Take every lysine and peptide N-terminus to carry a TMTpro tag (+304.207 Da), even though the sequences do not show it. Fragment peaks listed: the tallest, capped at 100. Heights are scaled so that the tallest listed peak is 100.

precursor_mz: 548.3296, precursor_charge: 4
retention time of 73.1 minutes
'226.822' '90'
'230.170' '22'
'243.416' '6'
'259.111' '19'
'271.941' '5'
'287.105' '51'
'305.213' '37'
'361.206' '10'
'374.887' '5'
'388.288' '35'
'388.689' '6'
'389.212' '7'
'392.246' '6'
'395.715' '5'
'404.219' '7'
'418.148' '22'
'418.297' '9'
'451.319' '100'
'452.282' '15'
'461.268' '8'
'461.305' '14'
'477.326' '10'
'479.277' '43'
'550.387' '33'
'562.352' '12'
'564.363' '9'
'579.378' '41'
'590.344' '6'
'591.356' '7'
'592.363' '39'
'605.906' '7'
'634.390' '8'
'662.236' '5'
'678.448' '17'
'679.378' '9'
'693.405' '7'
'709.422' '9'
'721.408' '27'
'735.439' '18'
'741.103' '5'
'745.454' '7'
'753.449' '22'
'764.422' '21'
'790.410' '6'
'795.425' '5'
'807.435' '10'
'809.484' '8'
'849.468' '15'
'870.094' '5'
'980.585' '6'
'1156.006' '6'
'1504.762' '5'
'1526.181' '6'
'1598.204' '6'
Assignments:
305.213  tag ion
392.246  b1
451.319  y1
461.268  b2-H2O
479.277  b2
550.387  y2
564.363  a3
592.363  b3
605.906  y5++
679.378  internal MKD
721.408  b4
764.422  b8++
807.435  internal QMKD
849.468  b5
Top candidate: SSLEQMKDLVK [0.99]
PTMs: only the fixed ones
Chemical formula: C78[13C]21H171N17[15N]6O28S
Calculated mass: 2189.2911 Da
Mass error: -0.8 ppm
Explained intensity: 40%
Taxon: Bdellovibrio bacteriovorus

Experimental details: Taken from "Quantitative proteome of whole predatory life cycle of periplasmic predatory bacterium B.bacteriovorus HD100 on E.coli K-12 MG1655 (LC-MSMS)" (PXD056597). Sample from Bdellovibrio bacteriovorus HD100. Sample conditions: strain: HD100 and K-12 MG1655; material: cell pellet; genotype: wild type; medium: Ca/HEPES buffer. The enzyme used for digestion was trypsin. Instrument: Orbitrap Fusion Lumos.